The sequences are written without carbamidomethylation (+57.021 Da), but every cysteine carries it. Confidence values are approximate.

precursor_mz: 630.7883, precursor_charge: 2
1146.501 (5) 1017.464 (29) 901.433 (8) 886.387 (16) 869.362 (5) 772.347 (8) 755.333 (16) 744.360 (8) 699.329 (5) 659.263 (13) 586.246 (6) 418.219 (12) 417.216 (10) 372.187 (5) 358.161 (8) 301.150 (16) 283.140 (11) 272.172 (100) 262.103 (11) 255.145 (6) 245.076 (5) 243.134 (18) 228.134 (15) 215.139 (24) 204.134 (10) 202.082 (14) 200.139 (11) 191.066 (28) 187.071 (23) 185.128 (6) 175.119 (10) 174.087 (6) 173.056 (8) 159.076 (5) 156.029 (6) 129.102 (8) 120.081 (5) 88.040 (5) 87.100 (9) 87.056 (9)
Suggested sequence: NSVADDGINIADG
Estimated confidence: very strong, 99%
Lower-ranked matches: none
Molecular formula: C50H81N15O23
Theoretical neutral mass: 1259.5630 Da
Precursor error: -0.7 ppm
Bond coverage: 8 of 12
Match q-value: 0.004
From protein: Putative Surface associated S-layer protein (NCAV_0187, A0A2K5AP30)
Termini: one end was not made by the enzyme
Explained peaks:
1146.501 (5)(unknown) 1017.464 (29)(unknown) 901.433 (8)(unknown) 886.387 (16)(b9) 869.362 (5)(b9-NH3) 772.347 (8)(b8) 755.333 (16)(unknown) 744.360 (8)(unknown) 699.329 (5)(unknown) 659.263 (13)(b7) 586.246 (6)(unknown) 418.219 (12)(unknown) 417.216 (10)(unknown) 372.187 (5)(b4) 358.161 (8)(unknown) 301.150 (16)(b3) 283.140 (11)(b3-H2O) 272.172 (100)(unknown) 262.103 (11)(y3) 255.145 (6)(unknown) 245.076 (5)(unknown) 243.134 (18)(unknown) 228.134 (15)(unknown) 215.139 (24)(unknown) 204.134 (10)(unknown) 202.082 (14)(b2) 200.139 (11)(unknown) 191.066 (28)(y2) 187.071 (23)(unknown) 185.128 (6)(unknown) 175.119 (10)(unknown) 174.087 (6)(a2) 173.056 (8)(y2-H2O) 159.076 (5)(unknown) 156.029 (6)(unknown) 129.102 (8)(unknown) 120.081 (5)(unknown) 88.040 (5)(immonium D) 87.100 (9)(unknown) 87.056 (9)(a1)

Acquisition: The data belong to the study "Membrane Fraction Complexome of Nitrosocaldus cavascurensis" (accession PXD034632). The sample material stems from Candidatus Nitrosocaldus cavascurensis. The sample: material: cell membrane fraction; medium: freshwater medium with 1 mM ammonium chloride and 1 mM pyruvate; setting: bioreactor batch culture at 68 °C, pH 7.0; extract: n-dodecyl-beta-D-maltoside solubilized membrane proteins, blue-native PAGE gel bands. Proteins were proteolysed with trypsin. The instrument in this experiment was Q Exactive HF. Processing: isotope clusters collapsed and converted to charge 1; other peaks left as measured.